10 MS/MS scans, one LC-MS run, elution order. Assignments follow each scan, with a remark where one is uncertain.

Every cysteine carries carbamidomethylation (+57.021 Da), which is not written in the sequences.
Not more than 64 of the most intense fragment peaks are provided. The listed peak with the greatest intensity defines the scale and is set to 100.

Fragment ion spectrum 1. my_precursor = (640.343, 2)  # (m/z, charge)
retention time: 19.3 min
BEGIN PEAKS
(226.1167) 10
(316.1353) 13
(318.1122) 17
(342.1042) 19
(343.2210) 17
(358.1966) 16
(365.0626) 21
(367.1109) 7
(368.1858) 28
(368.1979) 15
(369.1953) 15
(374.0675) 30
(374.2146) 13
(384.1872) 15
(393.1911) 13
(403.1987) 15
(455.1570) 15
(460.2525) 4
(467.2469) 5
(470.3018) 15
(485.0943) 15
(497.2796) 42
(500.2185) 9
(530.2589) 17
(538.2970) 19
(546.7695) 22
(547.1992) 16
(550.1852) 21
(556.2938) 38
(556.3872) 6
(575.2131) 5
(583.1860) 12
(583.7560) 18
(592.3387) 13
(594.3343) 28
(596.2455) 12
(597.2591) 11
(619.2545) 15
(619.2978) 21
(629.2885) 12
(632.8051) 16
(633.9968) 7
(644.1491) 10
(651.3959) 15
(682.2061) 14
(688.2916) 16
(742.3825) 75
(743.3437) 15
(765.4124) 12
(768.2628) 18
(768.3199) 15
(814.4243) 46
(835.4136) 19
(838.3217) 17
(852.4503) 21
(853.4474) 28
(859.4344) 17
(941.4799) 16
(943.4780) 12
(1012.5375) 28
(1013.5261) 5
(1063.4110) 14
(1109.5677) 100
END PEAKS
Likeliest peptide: no reliable match

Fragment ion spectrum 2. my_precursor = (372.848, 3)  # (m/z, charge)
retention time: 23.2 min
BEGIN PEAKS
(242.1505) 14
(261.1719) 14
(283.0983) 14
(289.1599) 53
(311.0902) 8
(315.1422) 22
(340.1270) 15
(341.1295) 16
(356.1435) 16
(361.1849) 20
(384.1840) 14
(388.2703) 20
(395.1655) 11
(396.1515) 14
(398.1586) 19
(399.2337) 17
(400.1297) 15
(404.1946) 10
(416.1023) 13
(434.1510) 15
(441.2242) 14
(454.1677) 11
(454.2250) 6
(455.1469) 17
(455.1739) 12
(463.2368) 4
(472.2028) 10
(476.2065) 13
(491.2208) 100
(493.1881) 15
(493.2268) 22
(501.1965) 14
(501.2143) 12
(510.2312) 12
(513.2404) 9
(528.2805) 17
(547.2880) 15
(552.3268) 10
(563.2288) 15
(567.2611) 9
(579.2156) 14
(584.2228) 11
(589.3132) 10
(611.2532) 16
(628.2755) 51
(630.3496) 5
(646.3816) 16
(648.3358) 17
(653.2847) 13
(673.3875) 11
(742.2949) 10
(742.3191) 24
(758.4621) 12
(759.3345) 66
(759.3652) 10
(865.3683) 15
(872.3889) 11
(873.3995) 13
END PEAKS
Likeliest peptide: unidentified

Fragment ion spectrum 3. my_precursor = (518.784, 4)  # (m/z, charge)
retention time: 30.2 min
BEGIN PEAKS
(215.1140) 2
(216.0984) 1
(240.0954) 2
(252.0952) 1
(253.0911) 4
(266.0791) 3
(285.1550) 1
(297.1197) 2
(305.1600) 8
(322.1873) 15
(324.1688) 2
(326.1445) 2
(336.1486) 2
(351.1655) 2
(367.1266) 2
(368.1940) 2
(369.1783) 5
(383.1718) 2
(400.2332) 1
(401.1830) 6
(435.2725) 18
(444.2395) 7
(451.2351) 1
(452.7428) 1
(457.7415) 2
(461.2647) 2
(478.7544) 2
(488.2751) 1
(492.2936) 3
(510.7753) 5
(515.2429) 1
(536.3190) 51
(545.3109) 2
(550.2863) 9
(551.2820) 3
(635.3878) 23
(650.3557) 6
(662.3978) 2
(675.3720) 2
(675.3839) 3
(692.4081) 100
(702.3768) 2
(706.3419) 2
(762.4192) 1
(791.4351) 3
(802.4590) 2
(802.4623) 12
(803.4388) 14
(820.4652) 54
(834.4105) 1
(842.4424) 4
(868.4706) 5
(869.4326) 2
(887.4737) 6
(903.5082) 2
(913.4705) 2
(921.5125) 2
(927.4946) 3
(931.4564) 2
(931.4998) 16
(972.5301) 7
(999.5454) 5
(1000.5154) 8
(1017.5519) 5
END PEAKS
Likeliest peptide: no reliable match
Several fragments fit a peptide of similar m/z: NTQGVTIFR (2+), giving b2 216.0984, y2 322.1873, y3 435.2725, y4 536.3190, y5 635.3878, y6 692.4081, y7 820.4652, y8 921.5125

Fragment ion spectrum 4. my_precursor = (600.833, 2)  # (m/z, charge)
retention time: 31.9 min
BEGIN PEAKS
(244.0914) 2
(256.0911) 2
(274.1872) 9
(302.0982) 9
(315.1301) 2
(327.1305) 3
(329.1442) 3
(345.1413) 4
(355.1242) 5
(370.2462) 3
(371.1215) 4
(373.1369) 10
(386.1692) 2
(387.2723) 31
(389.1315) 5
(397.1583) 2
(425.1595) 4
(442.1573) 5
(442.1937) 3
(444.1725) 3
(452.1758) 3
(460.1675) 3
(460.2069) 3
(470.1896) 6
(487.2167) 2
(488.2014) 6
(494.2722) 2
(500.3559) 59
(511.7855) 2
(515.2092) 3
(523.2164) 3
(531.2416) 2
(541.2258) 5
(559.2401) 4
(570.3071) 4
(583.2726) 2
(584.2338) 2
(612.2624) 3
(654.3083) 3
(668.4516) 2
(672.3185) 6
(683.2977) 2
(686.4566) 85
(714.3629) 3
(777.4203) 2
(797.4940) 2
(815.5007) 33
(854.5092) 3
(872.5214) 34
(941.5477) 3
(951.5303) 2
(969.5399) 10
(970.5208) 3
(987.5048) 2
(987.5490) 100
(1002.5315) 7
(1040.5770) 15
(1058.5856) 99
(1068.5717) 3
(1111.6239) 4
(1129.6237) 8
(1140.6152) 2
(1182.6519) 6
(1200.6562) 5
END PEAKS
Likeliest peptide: unidentified

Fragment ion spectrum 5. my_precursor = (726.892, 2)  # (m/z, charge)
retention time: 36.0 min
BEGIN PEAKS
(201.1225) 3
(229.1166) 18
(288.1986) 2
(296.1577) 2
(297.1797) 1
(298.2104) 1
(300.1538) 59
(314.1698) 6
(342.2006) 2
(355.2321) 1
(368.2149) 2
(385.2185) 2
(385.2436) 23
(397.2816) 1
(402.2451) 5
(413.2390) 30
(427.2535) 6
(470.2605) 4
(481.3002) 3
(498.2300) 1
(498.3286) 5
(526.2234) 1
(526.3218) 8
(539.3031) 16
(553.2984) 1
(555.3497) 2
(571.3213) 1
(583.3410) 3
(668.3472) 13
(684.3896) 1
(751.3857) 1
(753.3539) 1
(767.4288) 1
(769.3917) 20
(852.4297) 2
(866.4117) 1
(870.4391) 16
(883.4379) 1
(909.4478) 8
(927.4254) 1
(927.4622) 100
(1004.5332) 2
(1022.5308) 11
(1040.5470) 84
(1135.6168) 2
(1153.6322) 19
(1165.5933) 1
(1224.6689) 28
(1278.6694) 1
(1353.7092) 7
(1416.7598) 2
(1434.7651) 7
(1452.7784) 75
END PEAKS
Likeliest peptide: unassigned

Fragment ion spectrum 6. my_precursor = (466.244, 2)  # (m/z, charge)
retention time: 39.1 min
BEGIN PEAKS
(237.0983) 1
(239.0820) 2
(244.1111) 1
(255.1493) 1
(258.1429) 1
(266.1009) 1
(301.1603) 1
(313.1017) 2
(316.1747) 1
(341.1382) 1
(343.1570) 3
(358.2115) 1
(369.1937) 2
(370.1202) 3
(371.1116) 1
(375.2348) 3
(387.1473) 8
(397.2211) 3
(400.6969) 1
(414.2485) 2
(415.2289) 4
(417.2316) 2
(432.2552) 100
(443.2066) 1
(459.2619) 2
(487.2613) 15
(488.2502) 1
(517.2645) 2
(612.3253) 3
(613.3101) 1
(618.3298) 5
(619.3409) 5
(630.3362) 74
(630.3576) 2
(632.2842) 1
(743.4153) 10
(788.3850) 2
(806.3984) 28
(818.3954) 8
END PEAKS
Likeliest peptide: not identified

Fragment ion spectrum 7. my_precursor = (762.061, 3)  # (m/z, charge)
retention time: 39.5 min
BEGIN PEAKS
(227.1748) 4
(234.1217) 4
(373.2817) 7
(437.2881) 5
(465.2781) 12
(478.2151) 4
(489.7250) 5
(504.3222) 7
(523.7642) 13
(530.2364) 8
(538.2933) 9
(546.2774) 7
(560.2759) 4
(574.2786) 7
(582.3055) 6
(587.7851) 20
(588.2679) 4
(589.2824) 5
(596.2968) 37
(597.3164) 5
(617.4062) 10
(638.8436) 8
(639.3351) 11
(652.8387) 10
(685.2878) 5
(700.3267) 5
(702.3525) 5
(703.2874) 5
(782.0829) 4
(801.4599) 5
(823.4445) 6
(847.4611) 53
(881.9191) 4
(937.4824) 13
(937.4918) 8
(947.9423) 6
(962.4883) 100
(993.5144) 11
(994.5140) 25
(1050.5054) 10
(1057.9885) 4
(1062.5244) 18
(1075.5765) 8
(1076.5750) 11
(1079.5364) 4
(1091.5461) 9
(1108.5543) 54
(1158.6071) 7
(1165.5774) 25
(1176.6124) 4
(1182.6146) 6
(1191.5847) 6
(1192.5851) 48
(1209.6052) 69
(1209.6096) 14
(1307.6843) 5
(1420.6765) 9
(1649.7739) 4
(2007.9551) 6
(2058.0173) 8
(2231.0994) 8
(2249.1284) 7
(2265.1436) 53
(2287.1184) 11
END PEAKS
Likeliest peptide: no peptide assigned
Several fragments fit a peptide of similar m/z: IITHPNFNGNTLDNDIMLIK (3+), giving b2 227.1748, y3 373.2817, y4 504.3222, y5 617.4062, b7 823.4445, b8 937.4918, b9 994.5140, b10 1108.5543, b11 1209.6052

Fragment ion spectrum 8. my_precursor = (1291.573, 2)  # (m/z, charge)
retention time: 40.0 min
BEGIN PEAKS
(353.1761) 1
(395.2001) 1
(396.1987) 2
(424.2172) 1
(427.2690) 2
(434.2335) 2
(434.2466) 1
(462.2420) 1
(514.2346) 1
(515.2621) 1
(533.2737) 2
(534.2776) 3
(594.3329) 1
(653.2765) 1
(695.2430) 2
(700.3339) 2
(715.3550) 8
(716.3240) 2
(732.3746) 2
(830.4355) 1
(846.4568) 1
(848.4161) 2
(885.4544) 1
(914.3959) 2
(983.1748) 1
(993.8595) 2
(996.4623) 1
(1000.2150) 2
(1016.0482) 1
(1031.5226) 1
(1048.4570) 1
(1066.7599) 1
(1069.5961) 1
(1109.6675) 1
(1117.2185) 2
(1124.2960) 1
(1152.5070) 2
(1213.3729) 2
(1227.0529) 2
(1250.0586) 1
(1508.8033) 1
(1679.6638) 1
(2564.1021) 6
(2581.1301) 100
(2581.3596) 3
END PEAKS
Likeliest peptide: no peptide assigned

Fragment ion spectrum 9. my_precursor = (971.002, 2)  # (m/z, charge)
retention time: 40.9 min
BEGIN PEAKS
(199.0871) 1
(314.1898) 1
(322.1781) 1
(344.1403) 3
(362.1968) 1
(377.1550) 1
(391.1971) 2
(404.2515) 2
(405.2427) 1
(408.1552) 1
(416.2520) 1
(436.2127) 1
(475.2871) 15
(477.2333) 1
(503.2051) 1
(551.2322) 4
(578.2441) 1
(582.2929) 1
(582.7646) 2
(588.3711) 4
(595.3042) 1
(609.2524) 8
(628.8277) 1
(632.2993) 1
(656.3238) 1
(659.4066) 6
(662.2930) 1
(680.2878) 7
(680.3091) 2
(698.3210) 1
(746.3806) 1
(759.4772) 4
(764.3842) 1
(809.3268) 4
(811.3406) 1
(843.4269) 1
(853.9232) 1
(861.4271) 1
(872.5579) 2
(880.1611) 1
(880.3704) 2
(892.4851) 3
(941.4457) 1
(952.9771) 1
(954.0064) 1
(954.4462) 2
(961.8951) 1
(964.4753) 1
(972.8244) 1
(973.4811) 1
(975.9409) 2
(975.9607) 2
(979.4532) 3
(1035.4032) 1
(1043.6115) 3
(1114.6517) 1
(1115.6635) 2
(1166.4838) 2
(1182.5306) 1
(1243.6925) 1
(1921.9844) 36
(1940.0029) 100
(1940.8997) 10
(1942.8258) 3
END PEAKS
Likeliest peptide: no confident match
Several fragments fit a peptide of similar m/z: QPIDDGAEAGDIVAIAGLSK (2+), giving y4 404.2515, y5 475.2871, y6 588.3711, y7 659.4066, y11 1043.6115, y12 1114.6517, b12 1182.5306, y13 1243.6925

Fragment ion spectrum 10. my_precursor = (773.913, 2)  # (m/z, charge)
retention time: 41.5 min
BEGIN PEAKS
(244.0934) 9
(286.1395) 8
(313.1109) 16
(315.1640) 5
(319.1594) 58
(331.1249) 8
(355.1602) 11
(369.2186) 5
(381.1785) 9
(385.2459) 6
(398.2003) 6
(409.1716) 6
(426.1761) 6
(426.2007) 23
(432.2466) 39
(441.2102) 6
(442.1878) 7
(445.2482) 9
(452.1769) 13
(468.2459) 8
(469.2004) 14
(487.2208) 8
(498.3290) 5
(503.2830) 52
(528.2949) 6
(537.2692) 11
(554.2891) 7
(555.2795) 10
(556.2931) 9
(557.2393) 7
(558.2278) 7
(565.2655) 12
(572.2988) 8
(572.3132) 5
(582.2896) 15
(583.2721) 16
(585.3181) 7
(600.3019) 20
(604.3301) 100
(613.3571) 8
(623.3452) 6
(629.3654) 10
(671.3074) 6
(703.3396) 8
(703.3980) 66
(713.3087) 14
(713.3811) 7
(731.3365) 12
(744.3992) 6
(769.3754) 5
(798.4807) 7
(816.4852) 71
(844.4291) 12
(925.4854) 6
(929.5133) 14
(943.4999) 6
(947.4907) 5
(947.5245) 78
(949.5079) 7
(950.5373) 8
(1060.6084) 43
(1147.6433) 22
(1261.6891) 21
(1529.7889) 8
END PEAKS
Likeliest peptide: unassigned

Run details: The sample comes from Caulobacter vibrioides NA1000. Conditions of this sample: strain: NA1000; material: whole cells. Proteolysis was carried out with trypsin. Data were collected on timsTOF Pro.